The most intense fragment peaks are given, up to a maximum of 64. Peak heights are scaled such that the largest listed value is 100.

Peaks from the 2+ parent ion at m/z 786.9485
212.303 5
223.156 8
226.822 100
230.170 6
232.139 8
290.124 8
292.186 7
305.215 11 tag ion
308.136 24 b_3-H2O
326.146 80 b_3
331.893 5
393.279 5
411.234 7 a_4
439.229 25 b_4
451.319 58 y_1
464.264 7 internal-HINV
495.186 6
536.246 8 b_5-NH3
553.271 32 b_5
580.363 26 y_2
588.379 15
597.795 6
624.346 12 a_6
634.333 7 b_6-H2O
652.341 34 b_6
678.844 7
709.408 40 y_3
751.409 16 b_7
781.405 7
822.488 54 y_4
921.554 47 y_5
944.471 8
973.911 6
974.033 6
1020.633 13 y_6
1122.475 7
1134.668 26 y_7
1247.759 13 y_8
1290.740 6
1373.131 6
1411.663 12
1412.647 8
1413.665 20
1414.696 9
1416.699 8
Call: TSHINVVLEEK(tmtpro)
Est. probability: 0.99
Modifications: a TMTpro tag on K11 | Theoretical neutral mass: 1571.8844 Da | Precursor mass error: -1.2 ppm | Matched intensity: 65% | Cleavages seen: 8 of 10 | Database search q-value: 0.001 | Protein: Large ribosomal subunit protein uL22 (rplV, Q6MJ19) | Protein positions: 100-110 | Measured neutral mass: 1571.882 Da

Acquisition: For digestion, trypsin was used. Measured on Orbitrap Fusion Lumos.